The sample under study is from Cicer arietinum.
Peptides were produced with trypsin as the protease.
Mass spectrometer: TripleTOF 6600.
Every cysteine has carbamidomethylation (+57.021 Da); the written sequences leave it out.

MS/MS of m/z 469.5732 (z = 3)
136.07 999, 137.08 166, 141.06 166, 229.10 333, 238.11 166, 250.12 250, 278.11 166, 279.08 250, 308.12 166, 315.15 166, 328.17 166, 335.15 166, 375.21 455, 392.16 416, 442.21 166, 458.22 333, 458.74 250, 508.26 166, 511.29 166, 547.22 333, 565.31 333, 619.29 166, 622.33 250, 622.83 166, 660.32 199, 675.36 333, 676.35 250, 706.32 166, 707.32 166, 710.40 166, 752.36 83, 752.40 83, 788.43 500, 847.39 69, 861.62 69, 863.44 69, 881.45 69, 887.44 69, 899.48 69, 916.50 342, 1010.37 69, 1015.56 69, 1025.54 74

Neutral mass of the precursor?
Evaluating 3 × (m/z − 1.00728) gives 1405.698 Da.

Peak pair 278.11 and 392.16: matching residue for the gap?
Between the peaks lies a gap of 114.05, matching asparagine (N), for which the residue mass is 114.04.

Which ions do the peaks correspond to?
y3 +PMK (375.21), y6 +DGK (675.36), y7 +L (788.43), y8 +Q (916.50), y8(2+) (458.74), y9 +V (1015.56), y10(2+) +N (565.31), y11(2+) +N (622.33), b2 +YN (278.11), b3 +N (392.16), b5 +VQ (619.29), b7 +LD (847.39), y8-17 (899.48), a2 (250.12), imm. Y (136.07)

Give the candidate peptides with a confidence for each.
YNNVQLDGKPMK
Confidence: 0.99

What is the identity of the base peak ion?
mz=136.07; ion=imm. Y; description=the immonium ion of tyrosine

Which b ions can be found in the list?
b2, b3, b5 and b7.

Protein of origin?
THO complex subunit 4A (LOC101505802, A0A1S2YK86), residues 148 to 159.